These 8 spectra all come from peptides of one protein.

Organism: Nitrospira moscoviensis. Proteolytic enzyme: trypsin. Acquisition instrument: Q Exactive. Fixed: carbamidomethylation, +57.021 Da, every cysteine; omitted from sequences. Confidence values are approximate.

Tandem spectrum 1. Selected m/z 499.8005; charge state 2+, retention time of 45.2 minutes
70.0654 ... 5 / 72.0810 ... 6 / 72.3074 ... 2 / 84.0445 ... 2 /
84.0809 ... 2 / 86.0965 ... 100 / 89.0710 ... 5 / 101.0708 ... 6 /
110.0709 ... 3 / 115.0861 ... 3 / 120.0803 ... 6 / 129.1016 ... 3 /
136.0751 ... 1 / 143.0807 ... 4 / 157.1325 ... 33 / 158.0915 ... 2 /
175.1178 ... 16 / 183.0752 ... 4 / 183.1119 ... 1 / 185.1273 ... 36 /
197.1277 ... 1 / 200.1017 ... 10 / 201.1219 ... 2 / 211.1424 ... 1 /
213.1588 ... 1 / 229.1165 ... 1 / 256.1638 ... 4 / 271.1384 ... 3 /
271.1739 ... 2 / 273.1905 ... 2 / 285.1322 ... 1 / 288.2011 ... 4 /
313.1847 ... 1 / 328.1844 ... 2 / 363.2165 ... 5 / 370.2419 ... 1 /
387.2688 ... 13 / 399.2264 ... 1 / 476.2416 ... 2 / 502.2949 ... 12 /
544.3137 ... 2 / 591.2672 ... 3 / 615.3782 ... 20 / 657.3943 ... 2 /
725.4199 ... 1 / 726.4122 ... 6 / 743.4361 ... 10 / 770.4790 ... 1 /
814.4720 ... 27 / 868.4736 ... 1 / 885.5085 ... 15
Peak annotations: y1 +R at 175.12, y2 +I at 288.20, y3 +V at 387.27, y4 +D at 502.29, y5 +L at 615.38, y6 +Q at 743.44, y7 +A at 814.47, y8 +A at 885.51, b2 +IA at 185.13, b3 +A at 256.16, y1-NH3 at 158.09, y2-NH3 at 271.17, y3-NH3 at 370.24, y6-H2O at 725.42, y6-NH3 at 726.41, y6-H2O++ at 363.22, y7-NH3++ at 399.23, a2 at 157.13, AA-CO internal at 115.09, AA internal at 143.08, AQ internal at 200.10, LD-CO internal at 201.12, VI internal at 213.16, LD internal at 229.12, AAQ internal at 271.14, AQL internal at 313.18, LDV internal at 328.18, Imm-V at 72.08, Imm-Q-NH3 at 84.04, Imm-L/I at 86.10, Imm-Q at 101.07
Top candidate: IAAQLDVIR, probability 0.99

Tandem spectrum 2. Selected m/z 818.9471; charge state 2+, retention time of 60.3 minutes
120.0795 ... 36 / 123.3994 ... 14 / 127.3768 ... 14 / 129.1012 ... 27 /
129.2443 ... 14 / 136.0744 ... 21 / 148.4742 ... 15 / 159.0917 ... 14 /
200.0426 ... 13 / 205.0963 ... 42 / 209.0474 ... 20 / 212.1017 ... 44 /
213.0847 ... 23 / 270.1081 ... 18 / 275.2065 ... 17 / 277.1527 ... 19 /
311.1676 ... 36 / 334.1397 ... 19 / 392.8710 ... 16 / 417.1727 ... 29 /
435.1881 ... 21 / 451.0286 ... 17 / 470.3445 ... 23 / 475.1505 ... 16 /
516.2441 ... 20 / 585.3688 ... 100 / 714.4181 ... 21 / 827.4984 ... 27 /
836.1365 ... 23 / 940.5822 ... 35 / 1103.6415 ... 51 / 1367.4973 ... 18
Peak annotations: y2 +KK at 275.21, y5 +PNV at 585.37, y6 +E at 714.42, y7 +L at 827.50, y8 +L at 940.58, y9 +Y at 1103.64, b2 +FG at 205.10, b3 +E at 334.14, b4 +T at 435.19, y1-H2O at 129.10, b4-H2O at 417.17, b5-H2O at 516.24, PN internal at 212.10, YL internal at 277.15, Imm-F at 120.08, Imm-Y at 136.07
Top candidate: FGETVYLLEPNVKK, probability 0.99

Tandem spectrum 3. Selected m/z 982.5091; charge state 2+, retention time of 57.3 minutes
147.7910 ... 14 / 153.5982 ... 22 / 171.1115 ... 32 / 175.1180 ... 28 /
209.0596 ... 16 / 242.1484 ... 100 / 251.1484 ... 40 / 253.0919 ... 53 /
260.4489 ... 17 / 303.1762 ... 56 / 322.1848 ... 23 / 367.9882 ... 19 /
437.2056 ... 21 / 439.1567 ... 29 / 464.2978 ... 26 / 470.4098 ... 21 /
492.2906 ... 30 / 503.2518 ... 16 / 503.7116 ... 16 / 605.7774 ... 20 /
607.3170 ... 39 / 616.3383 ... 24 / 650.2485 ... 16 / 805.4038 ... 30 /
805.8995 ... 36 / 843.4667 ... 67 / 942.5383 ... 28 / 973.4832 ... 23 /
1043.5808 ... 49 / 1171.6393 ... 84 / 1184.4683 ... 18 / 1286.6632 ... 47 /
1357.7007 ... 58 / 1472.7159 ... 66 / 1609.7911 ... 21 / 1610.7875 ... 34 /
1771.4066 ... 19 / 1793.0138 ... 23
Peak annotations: y1 +R at 175.12, y2 +Q at 303.18, y4 +AE at 503.25, y5 +L at 616.34, y8 +GAV at 843.47, y9 +V at 942.54, y10 +T at 1043.58, y12 +GA at 1171.64, y13 +D at 1286.66, y14 +A at 1357.70, y15 +D at 1472.72, y16 +H at 1609.79, y16++ at 805.40, b2 +AV at 171.11, b3 +A at 242.15, b5 +LH at 492.29, b6 +D at 607.32, a5 at 464.30, LH internal at 251.15, HD internal at 253.09, ALH internal at 322.18, HDAD internal at 439.16, y16++ M+1 at 805.90, y16 M+1 at 1610.79
Top candidate: AVALHDADGATVGAVLAEQR, probability 0.99

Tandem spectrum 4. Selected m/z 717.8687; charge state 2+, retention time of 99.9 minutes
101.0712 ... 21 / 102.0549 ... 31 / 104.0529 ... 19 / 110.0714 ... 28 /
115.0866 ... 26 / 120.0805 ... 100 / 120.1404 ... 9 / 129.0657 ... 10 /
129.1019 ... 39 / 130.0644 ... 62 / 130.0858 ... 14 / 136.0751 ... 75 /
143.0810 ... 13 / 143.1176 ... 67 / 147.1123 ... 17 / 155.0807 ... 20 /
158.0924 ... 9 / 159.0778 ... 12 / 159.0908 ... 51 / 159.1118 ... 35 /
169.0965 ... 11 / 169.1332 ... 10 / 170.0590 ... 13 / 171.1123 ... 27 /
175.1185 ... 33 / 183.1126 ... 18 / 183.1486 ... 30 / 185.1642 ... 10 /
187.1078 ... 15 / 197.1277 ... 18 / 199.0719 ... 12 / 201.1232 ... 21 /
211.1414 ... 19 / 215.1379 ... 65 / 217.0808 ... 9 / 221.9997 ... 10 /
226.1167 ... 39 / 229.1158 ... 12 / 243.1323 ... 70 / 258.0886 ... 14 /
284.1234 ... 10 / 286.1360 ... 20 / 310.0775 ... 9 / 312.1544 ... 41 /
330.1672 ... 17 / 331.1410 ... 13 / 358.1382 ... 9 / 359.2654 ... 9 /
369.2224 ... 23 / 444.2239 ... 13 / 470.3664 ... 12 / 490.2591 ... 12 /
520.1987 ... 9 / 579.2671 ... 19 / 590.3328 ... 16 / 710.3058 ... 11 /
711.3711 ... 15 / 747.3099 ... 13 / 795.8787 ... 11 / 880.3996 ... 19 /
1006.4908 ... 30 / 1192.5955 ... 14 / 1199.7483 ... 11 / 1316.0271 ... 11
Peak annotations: y1 +K at 147.11, y3 +VL at 359.27, y5 +CA at 590.33, y9 at 1006.49, y11 +SV at 1192.60, b2 +LE at 243.13, b3 +S at 330.17, y1-H2O at 129.10, y1-NH3 at 130.09, b3-H2O at 312.15, a2 at 215.14, CAV internal at 331.14, ICAV internal at 444.22, Imm-E at 102.05, Imm-M at 104.05
Top candidate: LESVGDMICAVLK, probability 0.99

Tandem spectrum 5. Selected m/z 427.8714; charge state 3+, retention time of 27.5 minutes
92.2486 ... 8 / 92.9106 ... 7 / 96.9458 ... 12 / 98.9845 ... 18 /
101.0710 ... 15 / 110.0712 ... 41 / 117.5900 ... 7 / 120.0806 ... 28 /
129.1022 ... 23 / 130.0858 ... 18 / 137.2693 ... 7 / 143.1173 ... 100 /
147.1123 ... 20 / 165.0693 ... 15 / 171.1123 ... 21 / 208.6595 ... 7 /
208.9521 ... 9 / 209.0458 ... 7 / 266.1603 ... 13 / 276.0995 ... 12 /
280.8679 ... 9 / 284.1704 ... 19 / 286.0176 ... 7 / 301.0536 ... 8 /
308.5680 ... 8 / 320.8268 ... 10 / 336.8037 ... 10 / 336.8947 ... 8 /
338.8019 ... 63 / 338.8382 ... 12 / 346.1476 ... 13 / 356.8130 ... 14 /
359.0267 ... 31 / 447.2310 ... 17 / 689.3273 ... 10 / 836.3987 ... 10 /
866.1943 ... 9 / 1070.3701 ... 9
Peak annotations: y1 +K at 147.11, y2 +H at 284.17, y3 +Y at 447.23, y5 +NQ at 689.33, y6 +F at 836.40, b2 +GL at 171.11, y1-H2O at 129.10, y1-NH3 at 130.09, y2-H2O at 266.16, a2 at 143.12, M[Oxidation]Q internal at 276.10, Imm-Q at 101.07, Imm-H at 110.07, Imm-F at 120.08
Top candidate: GLM[Oxidation]QFNQYHK, probability 0.99

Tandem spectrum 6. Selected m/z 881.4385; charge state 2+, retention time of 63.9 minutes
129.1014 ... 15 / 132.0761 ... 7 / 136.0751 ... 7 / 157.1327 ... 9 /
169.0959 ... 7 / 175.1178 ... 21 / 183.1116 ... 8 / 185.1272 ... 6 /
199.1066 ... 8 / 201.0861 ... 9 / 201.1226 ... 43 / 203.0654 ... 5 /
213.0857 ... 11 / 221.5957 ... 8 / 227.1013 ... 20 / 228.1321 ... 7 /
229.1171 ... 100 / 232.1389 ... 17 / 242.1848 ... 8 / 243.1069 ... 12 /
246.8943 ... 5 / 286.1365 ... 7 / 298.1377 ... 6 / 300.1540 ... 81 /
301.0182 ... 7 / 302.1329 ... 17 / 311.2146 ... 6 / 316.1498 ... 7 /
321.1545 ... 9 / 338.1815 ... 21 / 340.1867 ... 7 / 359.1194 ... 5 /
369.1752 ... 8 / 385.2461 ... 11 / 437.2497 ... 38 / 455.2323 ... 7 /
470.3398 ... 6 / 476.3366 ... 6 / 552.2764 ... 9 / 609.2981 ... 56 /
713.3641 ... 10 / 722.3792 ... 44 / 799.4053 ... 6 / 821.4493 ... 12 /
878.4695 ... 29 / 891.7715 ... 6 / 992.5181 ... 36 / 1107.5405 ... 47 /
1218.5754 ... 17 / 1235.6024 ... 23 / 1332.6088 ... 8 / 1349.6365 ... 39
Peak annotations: y1 +R at 175.12, y2 +Y at 338.18, y3 +V at 437.25, y4 +D at 552.28, y5 +G at 609.30, y6 +L at 722.38, y7 +V at 821.45, y8 +G at 878.47, y9 +N at 992.52, y10 +D at 1107.54, y11 +Q at 1235.60, y12 +N at 1349.64, b2 +VE at 229.12, b3 +A at 300.15, y2-NH3 at 321.15, y11-NH3 at 1218.58, y12-NH3 at 1332.61, a2 at 201.12, AL-CO internal at 157.13, AL internal at 185.13, EA internal at 201.09, LN internal at 228.13, NQ internal at 243.11, LGD internal at 286.14, Imm-Y at 136.08
Top candidate: VEALNQDNGVLGDVYR, probability 0.99

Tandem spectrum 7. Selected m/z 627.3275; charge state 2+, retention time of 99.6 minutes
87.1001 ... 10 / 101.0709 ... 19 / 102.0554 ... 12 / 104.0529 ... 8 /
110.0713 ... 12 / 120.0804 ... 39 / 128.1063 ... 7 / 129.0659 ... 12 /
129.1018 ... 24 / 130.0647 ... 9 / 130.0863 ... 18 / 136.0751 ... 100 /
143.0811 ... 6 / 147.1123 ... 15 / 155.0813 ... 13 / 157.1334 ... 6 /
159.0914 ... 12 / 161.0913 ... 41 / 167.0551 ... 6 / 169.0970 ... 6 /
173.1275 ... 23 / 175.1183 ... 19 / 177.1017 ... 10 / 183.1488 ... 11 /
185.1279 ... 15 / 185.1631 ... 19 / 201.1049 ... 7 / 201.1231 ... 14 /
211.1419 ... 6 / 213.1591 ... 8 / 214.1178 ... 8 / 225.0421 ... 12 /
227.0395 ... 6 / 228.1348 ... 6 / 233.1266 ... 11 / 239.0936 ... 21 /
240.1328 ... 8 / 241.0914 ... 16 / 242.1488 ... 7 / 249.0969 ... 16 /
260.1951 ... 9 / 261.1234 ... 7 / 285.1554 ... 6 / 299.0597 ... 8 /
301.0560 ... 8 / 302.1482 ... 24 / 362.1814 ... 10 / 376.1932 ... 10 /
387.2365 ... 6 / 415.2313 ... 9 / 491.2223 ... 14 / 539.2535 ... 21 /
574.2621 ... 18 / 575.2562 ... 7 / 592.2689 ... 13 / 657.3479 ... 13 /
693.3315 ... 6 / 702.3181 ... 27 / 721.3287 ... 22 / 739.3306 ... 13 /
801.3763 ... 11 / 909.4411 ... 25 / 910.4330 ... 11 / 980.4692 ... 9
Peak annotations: y2 +AA at 161.09, b2 +[Gln->pyro-Glu]-QH at 249.10, b3 +I at 362.18, b4 +E at 491.22, b5 +T at 592.27, b6 +F at 739.33, b8 +LG at 909.44, b9 +A at 980.47, y2-H2O at 143.08, b5-H2O at 574.26, b6-H2O at 721.33, LGA internal at 242.15, Imm-Q at 101.07, Imm-E at 102.06, Imm-H at 110.07, Imm-F at 120.08
Top candidate: [Gln->pyro-Glu]-QHIETFLGAIAA, probability 0.99

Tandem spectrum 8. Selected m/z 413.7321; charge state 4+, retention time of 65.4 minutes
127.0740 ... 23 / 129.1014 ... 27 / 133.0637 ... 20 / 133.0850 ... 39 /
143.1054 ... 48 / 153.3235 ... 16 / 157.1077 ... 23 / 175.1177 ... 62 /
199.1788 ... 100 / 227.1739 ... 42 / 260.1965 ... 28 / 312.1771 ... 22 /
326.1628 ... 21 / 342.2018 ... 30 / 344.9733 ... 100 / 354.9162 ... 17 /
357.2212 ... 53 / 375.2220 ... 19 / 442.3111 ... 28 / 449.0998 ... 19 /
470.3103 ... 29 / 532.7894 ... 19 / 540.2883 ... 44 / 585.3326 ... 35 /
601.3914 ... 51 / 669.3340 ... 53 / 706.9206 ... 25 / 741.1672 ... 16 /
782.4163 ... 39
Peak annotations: y1 +R at 175.12, y2 +H at 312.18, y4 +DI at 540.29, y5 +E at 669.33, y6 +L at 782.42, b3 +RLS at 357.22, b4 +I at 470.31, b5 +D at 585.33, y1-H2O at 157.11, y5-H2O++ at 326.16, a4 at 442.31
Top candidate: RLSIDTALLEDIHR, probability 0.99

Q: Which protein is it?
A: Bifunctional uridylyltransferase/uridylyl-removing enzyme (glnD, A0A0K2GAR8).

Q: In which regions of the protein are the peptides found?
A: AVALHDADGATVGAVLAEQR (6-25), FGETVYLLEPNVKK (198-211), RLSIDTALLEDIHR (382-395), GLMQFNQYHK (448-457), VEALNQDNGVLGDVYR (471-486), IAAQLDVIR (669-677), LESVGDMICAVLK (759-771), QHIETFLGAIAA (880-891).

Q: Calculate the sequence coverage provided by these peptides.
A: 12% of the sequence (108 out of 891 residues).